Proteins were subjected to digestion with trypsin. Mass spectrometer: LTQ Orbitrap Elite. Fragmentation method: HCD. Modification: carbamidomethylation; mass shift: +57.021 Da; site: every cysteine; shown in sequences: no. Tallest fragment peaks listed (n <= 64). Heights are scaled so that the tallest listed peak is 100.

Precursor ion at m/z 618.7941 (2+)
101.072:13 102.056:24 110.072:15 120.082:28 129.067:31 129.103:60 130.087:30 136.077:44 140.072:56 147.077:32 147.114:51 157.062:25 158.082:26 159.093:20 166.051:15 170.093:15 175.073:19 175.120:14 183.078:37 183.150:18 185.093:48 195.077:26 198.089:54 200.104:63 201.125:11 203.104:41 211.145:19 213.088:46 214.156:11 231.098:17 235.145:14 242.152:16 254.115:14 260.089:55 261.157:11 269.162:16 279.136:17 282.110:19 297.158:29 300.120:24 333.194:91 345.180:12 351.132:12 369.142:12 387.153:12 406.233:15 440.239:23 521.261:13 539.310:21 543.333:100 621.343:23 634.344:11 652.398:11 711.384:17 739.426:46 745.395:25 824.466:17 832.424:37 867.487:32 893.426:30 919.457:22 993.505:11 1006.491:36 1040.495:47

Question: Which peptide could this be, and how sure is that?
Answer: ETSSSSDPIWK (prob. 0.99)

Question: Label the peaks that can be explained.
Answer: 147.114 is y1; 333.194 is y2; 543.333 is y4; 745.395 is y6; 832.424 is y7; 919.457 is y8; 1006.491 is y9; 231.098 is b2; 129.103 is y1-H2O; 130.087 is y1-NH3; 213.088 is b2-H2O; 300.120 is b3-H2O; 387.153 is b4-H2O; 102.056 is a1; 203.104 is a2; 159.093 is Imm-W

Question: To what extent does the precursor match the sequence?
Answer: Calculated m/z 618.7908 implies an error of +5.4 ppm.

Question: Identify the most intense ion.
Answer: At m/z 543.333 the ion is y4, which denotes the last 4 residues (PIWK), charge 1+.